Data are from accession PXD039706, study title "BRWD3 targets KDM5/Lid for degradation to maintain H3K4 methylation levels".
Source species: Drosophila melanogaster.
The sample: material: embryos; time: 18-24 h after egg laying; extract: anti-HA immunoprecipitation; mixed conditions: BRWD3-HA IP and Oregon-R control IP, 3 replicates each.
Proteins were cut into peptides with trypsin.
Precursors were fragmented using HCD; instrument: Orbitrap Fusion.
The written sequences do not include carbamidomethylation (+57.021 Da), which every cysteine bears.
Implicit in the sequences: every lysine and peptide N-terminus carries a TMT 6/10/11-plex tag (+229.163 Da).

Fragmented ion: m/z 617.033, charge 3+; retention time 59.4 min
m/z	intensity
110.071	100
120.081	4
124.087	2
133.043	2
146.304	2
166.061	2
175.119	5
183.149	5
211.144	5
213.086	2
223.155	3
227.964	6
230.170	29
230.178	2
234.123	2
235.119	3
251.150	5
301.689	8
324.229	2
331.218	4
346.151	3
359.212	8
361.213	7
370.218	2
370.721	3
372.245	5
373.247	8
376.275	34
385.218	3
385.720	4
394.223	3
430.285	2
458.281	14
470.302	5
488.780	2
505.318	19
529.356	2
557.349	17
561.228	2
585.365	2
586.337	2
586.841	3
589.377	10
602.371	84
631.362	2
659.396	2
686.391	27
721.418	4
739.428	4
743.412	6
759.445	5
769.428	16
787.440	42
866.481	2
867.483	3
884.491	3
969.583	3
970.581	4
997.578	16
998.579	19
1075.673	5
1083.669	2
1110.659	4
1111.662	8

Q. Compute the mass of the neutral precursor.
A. By the relation M = (m/z − 1.00728) × 3, M is 1848.077 Da.

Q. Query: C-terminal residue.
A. The residue is lysine (K).

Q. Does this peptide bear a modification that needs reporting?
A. Modifications to report: none.

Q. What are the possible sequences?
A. EVVETPLLHPEK, secure, 99%

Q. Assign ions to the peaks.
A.
- immonium H, 110.071
- y(3), 602.371
- b(5), 787.440
- y(1), 376.275
- tag ion, 230.170
- b(4), 686.391
- b(7) isotope, 998.579
- y(2), 505.318
- b(3), 557.349
- b(5)-H2O, 769.428
- b(7), 997.578
- b(2), 458.281
- b(1), 359.212
- y(3)++, 301.689
- y(4)-H2O++, 361.213
- PL-CO internal, 183.149
- LH internal, 251.150
- PL internal, 211.144
- a(5), 759.445
- y(4), 739.428
- y(4)-H2O, 721.418
- a(7) isotope, 970.581
- b(8), 1110.659
- a(1), 331.218
- a(7), 969.583
- HP internal, 235.119
- b(6), 884.491
- LH-CO internal, 223.155
- y(4)++, 370.218
- b(6)-H2O, 866.481
- a(2), 430.285
- a(3), 529.356
- PLL internal, 324.229